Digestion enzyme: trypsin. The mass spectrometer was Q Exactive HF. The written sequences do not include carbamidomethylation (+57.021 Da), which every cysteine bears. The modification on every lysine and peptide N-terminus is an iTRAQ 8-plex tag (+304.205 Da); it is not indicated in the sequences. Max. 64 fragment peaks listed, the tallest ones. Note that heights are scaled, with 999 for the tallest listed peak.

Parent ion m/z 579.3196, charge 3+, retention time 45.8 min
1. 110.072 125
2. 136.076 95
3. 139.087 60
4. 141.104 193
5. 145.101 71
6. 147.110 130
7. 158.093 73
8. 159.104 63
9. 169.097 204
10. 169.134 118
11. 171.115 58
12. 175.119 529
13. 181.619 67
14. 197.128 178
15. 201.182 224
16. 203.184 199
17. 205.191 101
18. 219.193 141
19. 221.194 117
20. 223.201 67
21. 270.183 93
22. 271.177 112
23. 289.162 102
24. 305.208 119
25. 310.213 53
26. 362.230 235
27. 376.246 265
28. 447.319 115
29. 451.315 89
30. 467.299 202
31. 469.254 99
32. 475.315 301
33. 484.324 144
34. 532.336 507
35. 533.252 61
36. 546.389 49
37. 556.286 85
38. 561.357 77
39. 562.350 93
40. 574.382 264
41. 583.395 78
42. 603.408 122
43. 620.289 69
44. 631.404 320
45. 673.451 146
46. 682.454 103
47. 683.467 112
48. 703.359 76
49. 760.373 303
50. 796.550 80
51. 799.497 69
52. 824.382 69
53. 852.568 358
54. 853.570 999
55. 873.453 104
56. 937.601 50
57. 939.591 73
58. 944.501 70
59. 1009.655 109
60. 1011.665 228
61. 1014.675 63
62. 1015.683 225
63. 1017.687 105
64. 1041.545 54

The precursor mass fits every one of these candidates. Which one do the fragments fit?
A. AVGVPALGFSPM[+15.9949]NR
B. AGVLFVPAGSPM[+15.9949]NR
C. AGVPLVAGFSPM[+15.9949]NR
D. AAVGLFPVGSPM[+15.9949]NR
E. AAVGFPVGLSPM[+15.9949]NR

(A)

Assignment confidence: secure, 99%
Peak annotations:
| m/z | ion |
|---|---|
| 158.093 | y1-17 |
| 175.119 | y1 |
| 289.162 | y2 |
| 376.246 | b1 |
| 447.319 | a2 |
| 469.254 | y4-64 |
| 475.315 | b2 |
| 532.336 | b3 |
| 533.252 | y4 |
| 556.286 | y5-64 |
| 620.289 | y5 |
| 631.404 | b4 |
| 760.373 | y7-64 |
| 799.497 | b6 |
| 824.382 | y7 |
| 873.453 | y8-64 |
| 944.501 | y9-64 |
| 1041.545 | y10-64 |
Probable co-eluting peptide: GLVVPVIR, 2+, precursor 578.89. Ions: y4 484.324, b3 574.382, y5 583.395, b4 673.451